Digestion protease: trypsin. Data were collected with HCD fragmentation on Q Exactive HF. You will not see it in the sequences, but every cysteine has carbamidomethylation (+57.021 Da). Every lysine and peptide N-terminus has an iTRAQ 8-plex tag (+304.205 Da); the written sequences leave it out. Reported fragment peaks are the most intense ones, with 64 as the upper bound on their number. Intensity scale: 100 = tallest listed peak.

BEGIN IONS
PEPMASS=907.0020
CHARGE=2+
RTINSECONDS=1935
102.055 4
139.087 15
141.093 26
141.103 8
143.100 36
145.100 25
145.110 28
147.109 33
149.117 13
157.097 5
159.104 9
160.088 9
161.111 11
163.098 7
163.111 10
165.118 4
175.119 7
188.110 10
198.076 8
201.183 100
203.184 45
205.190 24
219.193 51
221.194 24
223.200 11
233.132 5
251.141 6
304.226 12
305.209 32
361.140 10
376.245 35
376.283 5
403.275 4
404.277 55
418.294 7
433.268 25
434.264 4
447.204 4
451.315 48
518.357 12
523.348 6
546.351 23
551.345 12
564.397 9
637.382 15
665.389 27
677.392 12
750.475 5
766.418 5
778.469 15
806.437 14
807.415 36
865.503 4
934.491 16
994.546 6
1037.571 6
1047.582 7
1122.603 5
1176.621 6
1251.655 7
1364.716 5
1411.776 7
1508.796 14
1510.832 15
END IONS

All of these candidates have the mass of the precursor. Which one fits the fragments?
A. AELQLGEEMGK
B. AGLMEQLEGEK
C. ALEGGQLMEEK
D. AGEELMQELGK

Answer: B
In terms of matched b and y ions, the counts are 2 for A, 11 for B, 2 for C and 4 for D.

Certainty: near certain
Fragment assignments: imm E 102.055 | whole tag 305.209 | b1 376.245 | b2 433.268 | y1 451.315 | a3 518.357 | b3 546.351 | y3 637.382 | b4 677.392 | y4 766.418 | b5 806.437 | b6 934.491 | b7 1047.582 | b8 1176.621